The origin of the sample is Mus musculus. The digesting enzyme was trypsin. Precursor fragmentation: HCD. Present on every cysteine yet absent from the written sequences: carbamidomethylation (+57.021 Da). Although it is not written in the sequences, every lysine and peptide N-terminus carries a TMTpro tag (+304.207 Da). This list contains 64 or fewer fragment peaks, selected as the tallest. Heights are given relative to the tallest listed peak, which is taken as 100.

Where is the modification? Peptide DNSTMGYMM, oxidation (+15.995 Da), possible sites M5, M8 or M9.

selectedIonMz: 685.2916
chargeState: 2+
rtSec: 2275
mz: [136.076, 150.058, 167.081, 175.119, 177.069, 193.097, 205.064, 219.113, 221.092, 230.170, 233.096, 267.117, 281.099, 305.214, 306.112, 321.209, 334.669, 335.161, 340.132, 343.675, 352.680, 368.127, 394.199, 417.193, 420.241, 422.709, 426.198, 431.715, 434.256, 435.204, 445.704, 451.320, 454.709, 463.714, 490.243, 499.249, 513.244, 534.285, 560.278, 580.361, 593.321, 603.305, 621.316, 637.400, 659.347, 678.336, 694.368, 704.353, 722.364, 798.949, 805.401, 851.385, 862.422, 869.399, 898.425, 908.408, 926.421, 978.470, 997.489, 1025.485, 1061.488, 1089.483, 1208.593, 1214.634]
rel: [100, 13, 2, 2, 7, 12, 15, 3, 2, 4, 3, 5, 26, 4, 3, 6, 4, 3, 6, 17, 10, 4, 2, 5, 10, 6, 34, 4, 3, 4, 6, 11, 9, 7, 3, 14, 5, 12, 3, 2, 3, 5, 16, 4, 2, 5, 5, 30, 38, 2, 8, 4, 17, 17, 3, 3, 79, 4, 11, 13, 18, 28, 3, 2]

With the modification on M5 there is a fit to y2+ at 281.099, b6+ at 926.421 and b7+ at 1089.483; with it on M8 there is not. A fit to y2+ at 281.099, b6+ at 926.421 and b7+ at 1089.483 is obtained with M5 and not with M9. Site = M5; peptide = DNSTM[Oxidation]GYMM.

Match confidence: 99%
Fragment assignments: 136.076 is immonium Y; 150.058 is y1+; 177.069 is internal-M[Oxidation]G-CO; 193.097 is internal-GY-CO; 205.064 is internal-M[Oxidation]G; 221.092 is internal-GY; 281.099 is y2+; 305.214 is tag ion; 306.112 is internal-TM[Oxidation]G; 368.127 is internal-M[Oxidation]GY; 420.241 is b1+; 534.285 is b2+; 593.321 is a3+; 603.305 is b3-H2O+; 621.316 is b3+; 694.368 is a4+; 704.353 is b4-H2O+; 722.364 is b4+; 805.401 is b5-CH4SO+; 851.385 is b5-H2O+; 862.422 is b6-CH4SO+; 869.399 is b5+; 898.425 is a6+; 908.408 is b6-H2O+; 926.421 is b6+; 1025.485 is b7-CH4SO+; 1061.488 is a7+; 1089.483 is b7+